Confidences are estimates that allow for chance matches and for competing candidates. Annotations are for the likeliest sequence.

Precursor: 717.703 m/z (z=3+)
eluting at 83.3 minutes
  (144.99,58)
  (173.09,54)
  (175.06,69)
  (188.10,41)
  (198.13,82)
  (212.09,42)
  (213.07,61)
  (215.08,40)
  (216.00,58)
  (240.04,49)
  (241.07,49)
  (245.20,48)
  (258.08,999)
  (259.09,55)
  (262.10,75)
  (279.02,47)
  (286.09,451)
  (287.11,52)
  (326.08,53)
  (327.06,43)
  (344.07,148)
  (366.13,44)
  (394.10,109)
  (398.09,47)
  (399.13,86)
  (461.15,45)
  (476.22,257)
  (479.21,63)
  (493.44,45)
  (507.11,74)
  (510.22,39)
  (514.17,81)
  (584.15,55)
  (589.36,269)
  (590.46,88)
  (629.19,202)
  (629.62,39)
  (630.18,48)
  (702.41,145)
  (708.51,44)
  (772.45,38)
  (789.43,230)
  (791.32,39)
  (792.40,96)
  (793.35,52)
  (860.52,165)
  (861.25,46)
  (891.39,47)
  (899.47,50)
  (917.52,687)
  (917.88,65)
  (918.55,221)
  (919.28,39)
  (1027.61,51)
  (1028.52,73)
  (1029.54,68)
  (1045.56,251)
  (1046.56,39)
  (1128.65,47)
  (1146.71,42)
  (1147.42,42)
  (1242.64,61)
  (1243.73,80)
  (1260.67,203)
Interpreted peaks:
y1 +R: 175.06
y2 +S: 262.10
y3^2+ +L: 188.10
y4 +T: 476.22
y5 +L: 589.36
y6 +L: 702.41
y7 +S: 789.43
y8 +A: 860.52
y9 +G: 917.52
y10 +Q: 1045.56
y11 +T: 1146.71
y12 +N: 1260.67
b1 +[Carbamidomethyl]-D: 173.09
b2 +L: 286.09
b3 +L: 399.13
b4 +D: 514.17
b5 +D: 629.19
b6 +Y: 792.40
b7 +V: 891.39
y7-NH3: 772.45
y9-H2O: 899.47
y10-NH3: 1028.52
y12-H2O: 1242.64
a1: 144.99
a2: 258.08
y5 isotope: 590.46
b6 isotope: 793.35
y10 isotope: 1046.56
Best match: [Carbamidomethyl]-DLLDDYVNTQGASLLTLSR, probability 80%; or D[Carbamidomethyl]LLDDYVNTQGASLLTLSR, probability 10%
The fragments leave the site open.
Precursor neutral mass: 2150.087 Da

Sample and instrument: The digesting enzyme was trypsin. Precursor fragmentation: HCD. Fragment m/z values are accurate only to about 0.5.